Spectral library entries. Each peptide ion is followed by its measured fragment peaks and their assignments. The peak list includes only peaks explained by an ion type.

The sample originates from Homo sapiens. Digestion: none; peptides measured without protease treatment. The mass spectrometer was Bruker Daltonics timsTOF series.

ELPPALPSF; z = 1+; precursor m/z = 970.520
266.150|2 int PPA; 282.175|3 int PAL; 350.164|4 y_3; 379.228|17 int LPPA; 419.222|3 b_4-H2O
437.238|2 b_4; 463.248|5 y_4; 490.260|5 b_5-H2O; 508.271|14 b_5; 563.315|4 int PPALPS
593.358|10 a_6; 621.357|40 b_6; 728.392|100 y_7
Chance of being right: 0.99

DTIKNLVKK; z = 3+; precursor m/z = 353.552
275.205|18 y_2; 312.147|8 b_3-H2O; 347.549|8 precursor-H2O 3+; 365.244|21 y_6 2+; 374.270|25 y_3
413.271|13 y_7-NH3 2+; 455.289|21 int KNLV; 487.351|16 y_4; 572.297|26 b_5; 573.291|12 b_5 iso1
601.396|100 y_5; 668.354|7 b_6-NH3; 685.383|16 b_6; 729.498|94 y_6; 842.583|42 y_7
943.605|36 y_8
Chance of being right: 0.99

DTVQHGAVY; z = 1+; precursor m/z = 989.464
228.128|2 int VQ; 266.119|4 int QH; 365.186|7 int VQH; 422.214|2 int VQHG; 444.204|10 b_4
546.261|51 y_5; 553.265|26 a_5; 564.237|3 b_5-NH3; 581.266|39 b_5; 610.287|3 a_6
620.269|3 b_6-H2O; 638.282|51 b_6; 674.317|8 y_6; 681.327|8 a_7; 692.294|5 b_7-NH3
709.318|86 b_7; 780.396|12 a_8; 790.375|3 b_8-H2O; 808.389|100 b_8; 971.449|31 precursor-H2O
Chance of being right: 0.99

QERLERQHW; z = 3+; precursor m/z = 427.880
397.186|7 b_3-NH3; 421.877|6 precursor-H2O 3+; 510.262|7 b_4-NH3; 639.301|6 b_5-NH3; 656.333|7 b_5
795.405|24 b_6-NH3; 812.430|18 b_6; 923.459|19 b_7-NH3; 940.489|45 b_7; 1024.535|9 y_7
1049.548|99 a_8; 1060.525|48 b_8-NH3; 1077.548|100 b_8; 1153.582|22 y_8; 1281.627|73 precursor
Chance of being right: 0.99

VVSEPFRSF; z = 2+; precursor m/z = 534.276
556.281|3 y_4; 636.306|5 y_5-NH3; 653.336|52 y_5; 782.377|13 y_6; 851.402|4 y_7-H2O
869.411|100 y_7; 968.477|15 y_8
Chance of being right: 0.99

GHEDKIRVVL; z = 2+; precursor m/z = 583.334
324.123|3 b_3; 439.149|4 b_4; 567.247|3 b_5; 599.417|7 y_5; 680.332|3 b_6
727.512|12 y_6; 825.516|1 y_7-NH3; 836.437|5 b_7; 842.539|21 y_7; 907.506|4 a_8
935.505|9 b_8; 953.574|3 y_8-H2O; 971.582|33 y_8; 1006.571|4 a_9; 1017.534|4 b_9-NH3
1034.574|12 b_9; 1035.593|2 b_9 iso1; 1108.636|11 y_9; 1165.657|100 precursor
Chance of being right: 0.99